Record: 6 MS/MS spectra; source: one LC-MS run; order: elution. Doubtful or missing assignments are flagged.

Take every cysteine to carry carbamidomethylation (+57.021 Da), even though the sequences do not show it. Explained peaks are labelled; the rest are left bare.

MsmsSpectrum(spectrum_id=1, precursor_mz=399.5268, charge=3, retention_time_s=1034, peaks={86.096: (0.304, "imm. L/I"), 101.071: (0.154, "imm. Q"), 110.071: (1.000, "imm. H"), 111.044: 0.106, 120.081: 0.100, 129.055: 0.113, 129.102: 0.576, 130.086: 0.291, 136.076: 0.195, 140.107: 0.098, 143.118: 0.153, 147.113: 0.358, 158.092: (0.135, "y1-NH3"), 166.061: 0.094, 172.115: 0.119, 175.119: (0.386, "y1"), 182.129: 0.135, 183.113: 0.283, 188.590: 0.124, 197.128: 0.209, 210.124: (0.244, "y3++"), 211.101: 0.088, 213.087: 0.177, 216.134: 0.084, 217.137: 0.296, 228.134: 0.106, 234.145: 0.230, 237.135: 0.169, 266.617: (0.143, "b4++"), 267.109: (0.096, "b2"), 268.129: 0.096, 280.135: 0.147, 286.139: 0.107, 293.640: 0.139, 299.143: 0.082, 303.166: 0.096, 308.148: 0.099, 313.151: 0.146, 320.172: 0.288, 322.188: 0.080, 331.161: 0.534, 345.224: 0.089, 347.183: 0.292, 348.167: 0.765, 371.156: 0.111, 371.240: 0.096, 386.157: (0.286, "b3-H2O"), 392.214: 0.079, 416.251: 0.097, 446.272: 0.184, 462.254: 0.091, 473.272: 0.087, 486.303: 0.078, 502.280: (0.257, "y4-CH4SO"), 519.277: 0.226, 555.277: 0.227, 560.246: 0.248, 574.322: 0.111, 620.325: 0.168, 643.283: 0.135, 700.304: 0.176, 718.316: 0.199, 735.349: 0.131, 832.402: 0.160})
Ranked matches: {"HEHQVM(ox)LMR": 0.80, "HEHQVMLM(ox)R": 0.20}

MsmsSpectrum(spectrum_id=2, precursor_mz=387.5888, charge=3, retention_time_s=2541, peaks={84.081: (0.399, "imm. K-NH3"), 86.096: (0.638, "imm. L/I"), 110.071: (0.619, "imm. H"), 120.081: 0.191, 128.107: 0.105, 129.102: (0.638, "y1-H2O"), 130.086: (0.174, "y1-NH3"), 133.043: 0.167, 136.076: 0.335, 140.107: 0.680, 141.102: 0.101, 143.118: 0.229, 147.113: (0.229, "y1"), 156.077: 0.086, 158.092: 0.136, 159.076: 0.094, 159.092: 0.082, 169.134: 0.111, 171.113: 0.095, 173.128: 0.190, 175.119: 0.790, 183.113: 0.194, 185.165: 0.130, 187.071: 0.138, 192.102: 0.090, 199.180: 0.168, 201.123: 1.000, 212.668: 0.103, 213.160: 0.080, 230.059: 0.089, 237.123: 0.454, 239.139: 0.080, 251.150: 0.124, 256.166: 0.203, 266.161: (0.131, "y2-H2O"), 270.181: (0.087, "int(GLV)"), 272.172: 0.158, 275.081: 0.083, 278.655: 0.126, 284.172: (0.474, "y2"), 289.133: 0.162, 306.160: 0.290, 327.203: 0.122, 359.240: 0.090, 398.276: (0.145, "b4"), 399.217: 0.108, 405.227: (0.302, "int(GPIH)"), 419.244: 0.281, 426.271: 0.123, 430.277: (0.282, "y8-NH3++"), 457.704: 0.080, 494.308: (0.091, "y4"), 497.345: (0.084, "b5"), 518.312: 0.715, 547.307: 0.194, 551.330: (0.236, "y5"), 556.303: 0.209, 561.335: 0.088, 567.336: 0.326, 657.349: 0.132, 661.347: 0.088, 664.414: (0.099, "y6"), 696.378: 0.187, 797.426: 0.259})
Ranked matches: {"VKGLVLGPIHK": 0.99}

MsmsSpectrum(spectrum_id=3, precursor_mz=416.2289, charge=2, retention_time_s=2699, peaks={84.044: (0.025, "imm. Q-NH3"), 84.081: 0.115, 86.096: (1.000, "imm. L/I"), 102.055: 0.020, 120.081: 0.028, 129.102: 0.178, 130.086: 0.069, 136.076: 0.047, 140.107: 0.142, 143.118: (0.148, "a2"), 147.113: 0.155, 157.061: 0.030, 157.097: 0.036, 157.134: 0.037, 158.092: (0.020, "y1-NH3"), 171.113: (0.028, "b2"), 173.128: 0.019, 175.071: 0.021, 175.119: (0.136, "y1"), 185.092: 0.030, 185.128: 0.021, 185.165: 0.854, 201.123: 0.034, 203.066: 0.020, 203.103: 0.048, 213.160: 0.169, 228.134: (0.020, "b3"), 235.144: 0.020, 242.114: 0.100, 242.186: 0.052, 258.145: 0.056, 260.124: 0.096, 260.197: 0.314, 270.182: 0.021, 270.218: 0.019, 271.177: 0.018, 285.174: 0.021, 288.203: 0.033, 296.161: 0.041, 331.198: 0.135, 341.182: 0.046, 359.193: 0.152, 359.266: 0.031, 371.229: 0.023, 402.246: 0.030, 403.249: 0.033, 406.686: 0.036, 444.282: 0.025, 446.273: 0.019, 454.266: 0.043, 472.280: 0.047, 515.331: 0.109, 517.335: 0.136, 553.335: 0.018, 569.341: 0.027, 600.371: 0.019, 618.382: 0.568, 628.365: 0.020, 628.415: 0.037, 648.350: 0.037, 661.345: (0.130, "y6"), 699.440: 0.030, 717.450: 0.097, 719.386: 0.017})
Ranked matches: {"GLGGQLMR": 0.80}

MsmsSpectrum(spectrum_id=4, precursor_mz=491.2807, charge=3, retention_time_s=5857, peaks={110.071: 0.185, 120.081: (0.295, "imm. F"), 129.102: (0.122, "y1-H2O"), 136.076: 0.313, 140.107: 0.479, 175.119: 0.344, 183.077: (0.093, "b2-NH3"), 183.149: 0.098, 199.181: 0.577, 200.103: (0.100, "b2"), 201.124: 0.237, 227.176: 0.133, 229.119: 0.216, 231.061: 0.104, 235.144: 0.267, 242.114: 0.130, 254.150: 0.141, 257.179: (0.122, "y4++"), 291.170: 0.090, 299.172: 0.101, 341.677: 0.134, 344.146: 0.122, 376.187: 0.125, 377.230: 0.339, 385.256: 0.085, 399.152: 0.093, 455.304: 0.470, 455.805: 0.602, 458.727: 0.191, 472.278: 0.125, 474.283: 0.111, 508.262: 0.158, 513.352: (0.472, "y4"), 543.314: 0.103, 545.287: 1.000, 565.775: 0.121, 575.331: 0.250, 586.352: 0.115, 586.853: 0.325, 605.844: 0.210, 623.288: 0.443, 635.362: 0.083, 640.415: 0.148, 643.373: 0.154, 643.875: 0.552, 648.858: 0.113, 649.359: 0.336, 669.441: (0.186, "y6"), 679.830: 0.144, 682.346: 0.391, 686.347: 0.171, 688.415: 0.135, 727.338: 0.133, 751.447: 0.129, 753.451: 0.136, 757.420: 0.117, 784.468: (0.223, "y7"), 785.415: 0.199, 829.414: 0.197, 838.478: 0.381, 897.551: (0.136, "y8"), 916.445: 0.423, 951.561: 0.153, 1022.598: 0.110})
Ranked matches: {"AQDLFLDGVPLRK": 0.90}
Looks chimeric with: ITREEGVLTLWR, charge 3, m/z 491.61; its peaks: 175.12 (y1), 474.28 (y3), 575.33 (y4), 686.35 (b6), 688.42 (y5), 785.42 (b7)

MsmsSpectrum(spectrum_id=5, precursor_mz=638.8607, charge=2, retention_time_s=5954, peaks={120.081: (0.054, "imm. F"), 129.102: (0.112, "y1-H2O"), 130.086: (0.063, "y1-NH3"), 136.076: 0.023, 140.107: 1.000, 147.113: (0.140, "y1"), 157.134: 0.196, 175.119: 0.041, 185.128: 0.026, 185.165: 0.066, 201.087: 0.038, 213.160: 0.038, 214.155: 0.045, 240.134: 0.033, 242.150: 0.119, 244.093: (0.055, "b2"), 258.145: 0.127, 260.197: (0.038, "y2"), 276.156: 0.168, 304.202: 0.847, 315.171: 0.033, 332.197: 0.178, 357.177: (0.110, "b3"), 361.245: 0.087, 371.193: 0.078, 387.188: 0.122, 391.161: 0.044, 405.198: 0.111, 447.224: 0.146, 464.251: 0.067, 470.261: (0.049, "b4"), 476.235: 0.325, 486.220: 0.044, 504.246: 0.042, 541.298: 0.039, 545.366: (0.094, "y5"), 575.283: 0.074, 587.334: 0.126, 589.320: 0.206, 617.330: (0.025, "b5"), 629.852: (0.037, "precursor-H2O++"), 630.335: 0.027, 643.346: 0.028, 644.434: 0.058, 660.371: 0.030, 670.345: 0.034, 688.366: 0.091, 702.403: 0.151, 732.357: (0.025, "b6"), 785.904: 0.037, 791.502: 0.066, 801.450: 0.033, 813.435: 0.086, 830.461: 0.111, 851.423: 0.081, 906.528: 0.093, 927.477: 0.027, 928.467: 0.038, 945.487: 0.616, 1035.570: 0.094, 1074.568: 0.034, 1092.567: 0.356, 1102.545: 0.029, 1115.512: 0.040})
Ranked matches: {"QDLLFDVSVLK": 0.90}

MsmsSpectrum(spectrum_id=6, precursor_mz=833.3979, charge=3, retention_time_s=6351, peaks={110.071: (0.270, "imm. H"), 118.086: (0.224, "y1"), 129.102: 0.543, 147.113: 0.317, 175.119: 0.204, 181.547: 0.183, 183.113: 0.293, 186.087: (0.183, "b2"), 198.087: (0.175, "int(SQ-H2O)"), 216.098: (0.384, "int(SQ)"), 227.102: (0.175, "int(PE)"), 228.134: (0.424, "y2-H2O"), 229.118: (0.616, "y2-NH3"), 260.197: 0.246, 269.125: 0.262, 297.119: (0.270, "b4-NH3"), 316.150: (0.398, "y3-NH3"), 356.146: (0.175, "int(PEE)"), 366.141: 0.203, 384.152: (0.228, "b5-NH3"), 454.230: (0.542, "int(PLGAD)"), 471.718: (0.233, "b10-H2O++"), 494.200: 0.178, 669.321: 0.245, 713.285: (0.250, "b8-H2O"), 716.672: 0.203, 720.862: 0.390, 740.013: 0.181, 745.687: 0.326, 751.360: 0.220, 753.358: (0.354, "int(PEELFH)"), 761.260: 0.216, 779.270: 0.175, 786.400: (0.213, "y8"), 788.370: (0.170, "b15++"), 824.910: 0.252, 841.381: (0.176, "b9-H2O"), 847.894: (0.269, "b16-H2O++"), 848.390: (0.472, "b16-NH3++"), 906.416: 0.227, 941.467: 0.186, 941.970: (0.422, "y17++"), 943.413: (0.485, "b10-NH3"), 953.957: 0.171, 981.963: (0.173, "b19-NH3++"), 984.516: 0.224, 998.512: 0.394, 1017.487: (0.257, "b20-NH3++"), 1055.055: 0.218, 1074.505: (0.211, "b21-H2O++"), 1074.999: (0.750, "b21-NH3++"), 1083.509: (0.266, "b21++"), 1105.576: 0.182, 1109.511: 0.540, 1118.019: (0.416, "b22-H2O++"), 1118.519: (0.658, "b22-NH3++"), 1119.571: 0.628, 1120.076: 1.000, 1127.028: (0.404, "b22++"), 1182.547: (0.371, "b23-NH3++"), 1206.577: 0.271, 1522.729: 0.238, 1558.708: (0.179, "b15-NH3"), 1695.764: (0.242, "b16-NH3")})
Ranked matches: {"QGGASQSDKTPEELFHPLGADSQV": 0.90}

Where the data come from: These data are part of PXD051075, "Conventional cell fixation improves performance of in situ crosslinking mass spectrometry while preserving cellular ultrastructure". Species in the dataset: Escherichia coli and Homo sapiens. Sample conditions: strain: A549; material: cells; treatment: no fixation; dose: 1 mM labeling reagent; time: 30 min labeling; medium: Ham's F-12K with 10% FBS. The peptides come from proteins digested with trypsin. Recorded with HCD fragmentation (instrument: Orbitrap Eclipse).